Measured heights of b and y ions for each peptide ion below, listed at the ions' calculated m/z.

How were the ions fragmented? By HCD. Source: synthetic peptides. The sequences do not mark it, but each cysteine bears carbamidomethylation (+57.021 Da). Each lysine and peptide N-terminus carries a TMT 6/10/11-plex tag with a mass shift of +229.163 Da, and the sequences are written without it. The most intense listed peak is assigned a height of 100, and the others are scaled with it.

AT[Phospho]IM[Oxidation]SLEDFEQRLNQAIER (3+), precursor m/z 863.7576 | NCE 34
175.12 <37.01> [y_1]
301.21 <18.01> [b_1]
304.16 <4.00> [y_2]
417.25 <3.00> [y_3]
482.22 <18.01> [b_2]
488.28 <4.00> [y_4]
500.29 <3.00> [y_8++]
564.32 <52.98> [y_9++]
595.31 <5.00> [b_3]
616.34 <3.00> [y_5]
628.84 <2.00> [y_10++]
702.37 <100.00> [y_11++]
730.38 <6.00> [y_6]
742.34 <4.00> [b_4]
759.89 <21.00> [y_12++]
824.41 <4.00> [y_13++]
829.37 <1.00> [b_5]
843.47 <10.00> [y_7]
880.95 <6.00> [y_14++]
924.47 <8.00> [y_15++]
997.98 <4.00> [y_16++]
1054.53 <13.00> [y_17++]
1071.50 <1.00> [b_7]
1087.01 <2.00> [b_16++]
1127.63 <4.00> [y_9]
1186.53 <4.00> [b_8]
1208.08 <2.00> [b_18++]

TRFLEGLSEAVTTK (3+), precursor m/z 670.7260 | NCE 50
244.16 <23.00> [b_2++]
317.70 <7.00> [b_3++]
331.22 <27.00> [b_1]
374.24 <4.00> [b_4++]
376.28 <100.00> [y_1]
438.76 <18.01> [b_5++]
439.26 <10.00> [y_6++]
467.27 <33.01> [b_6++]
477.32 <40.99> [y_2]
487.32 <15.00> [b_2]
523.81 <13.00> [b_7++]
567.33 <16.00> [b_8++]
567.83 <12.00> [y_9++]
578.37 <46.00> [y_3]
631.85 <13.00> [b_9++]
632.35 <13.00> [y_10++]
634.39 <5.00> [b_3]
677.44 <11.00> [y_4]
876.51 <15.00> [b_5]
877.52 <10.00> [y_6]
933.54 <23.00> [b_6]
1046.62 <5.00> [b_7]
1133.65 <6.00> [b_8]
1134.66 <5.00> [y_9]
1262.69 <10.00> [b_9]
1263.70 <4.00> [y_10]

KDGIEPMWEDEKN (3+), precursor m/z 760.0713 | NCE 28
351.73 <60.01> [b_2++]
501.31 <100.00> [b_5++]
615.35 <20.00> [b_7++]
639.31 <20.00> [y_8++]
1001.60 <20.00> [b_5]

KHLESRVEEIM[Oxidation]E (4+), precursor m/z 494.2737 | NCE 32
148.06 <12.00> [y_1]
294.22 <1.00> [b_1++]
295.10 <4.00> [y_2]
362.75 <3.00> [b_2++]
403.92 <1.00> [b_6+++]
419.29 <2.00> [b_3++]
479.96 <7.00> [b_8+++]
483.81 <10.00> [b_4++]
522.97 <100.00> [b_9+++]
560.67 <45.00> [b_10+++]
609.68 <12.00> [b_11+++]
783.95 <7.00> [b_9++]
840.50 <2.00> [b_10++]